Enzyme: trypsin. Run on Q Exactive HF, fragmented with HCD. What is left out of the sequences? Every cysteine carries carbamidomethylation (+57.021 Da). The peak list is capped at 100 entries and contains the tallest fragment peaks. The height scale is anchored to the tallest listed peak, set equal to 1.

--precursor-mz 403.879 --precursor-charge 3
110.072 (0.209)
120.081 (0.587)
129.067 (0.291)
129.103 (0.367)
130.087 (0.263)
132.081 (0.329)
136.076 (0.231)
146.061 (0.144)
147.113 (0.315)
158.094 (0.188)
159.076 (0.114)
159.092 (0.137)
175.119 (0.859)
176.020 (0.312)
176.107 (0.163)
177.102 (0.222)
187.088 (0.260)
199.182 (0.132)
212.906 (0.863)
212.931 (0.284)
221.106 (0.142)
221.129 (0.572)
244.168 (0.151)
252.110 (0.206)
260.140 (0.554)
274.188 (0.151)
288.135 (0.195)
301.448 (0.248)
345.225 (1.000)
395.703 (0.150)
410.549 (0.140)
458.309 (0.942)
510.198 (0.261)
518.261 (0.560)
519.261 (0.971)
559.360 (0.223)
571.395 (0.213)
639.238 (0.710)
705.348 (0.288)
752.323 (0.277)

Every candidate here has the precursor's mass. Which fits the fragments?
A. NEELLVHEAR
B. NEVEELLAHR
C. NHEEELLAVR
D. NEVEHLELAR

Answer: C
A count of matched b and y ions gives 2 for A, 2 for B, 10 for C and 2 for D.

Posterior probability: 99%
Peak annotations:
110.072 imm(H)
158.094 y1-NH3
175.119 y1
252.110 b2
274.188 y2
345.225 y3
458.309 y4
510.198 b4
518.261 b9++
571.395 y5
639.238 b5
752.323 b6